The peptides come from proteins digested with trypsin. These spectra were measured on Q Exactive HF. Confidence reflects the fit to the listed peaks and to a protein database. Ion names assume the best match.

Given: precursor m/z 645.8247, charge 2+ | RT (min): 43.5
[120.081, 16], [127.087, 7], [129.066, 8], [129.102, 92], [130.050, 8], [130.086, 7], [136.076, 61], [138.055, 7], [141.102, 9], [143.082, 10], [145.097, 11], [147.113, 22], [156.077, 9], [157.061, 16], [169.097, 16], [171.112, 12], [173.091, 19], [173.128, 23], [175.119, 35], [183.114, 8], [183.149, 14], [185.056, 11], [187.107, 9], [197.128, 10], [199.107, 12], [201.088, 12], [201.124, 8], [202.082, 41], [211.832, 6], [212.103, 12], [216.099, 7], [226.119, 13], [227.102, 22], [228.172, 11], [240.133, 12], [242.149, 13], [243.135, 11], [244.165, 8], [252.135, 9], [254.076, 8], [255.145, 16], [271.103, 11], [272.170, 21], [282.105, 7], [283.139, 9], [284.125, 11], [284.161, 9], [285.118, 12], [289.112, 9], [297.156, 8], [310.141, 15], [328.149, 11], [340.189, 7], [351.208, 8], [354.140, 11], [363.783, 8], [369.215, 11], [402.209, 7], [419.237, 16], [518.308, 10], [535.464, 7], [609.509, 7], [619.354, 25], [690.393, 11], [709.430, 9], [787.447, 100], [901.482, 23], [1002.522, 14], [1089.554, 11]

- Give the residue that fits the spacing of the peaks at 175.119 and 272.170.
  Gap of 97.051 observed, consistent with residue mass 97.053 for proline (P).

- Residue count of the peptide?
  12 residues in total.

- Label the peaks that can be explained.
  175.12 y1; 272.17 y2; 419.24 y3; 518.31 y4; 619.35 y5; 690.39 y6; 787.45 y7; 901.48 y8; 1002.52 y9; 1089.55 y10; 202.08 b2; 289.11 b3; 255.15 y2-NH3; 402.21 y3-NH3; 185.06 b2-NH3; 271.10 b3-H2O; 283.14 int. NPA; 120.08 immonium F

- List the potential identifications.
  #1 SNSTNPATVFPR (confidence 99%)

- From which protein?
  Septin homolog spn2 (ALT_8346, A0AAN5YND4, Aspergillus lentulus), residues 7 to 18; the same sequence is also encoded elsewhere (other genes: 2).

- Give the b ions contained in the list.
  b2 and b3.

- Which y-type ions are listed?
  y1, y2, y3, y4, y5, y6, y7, y8, y9 and y10.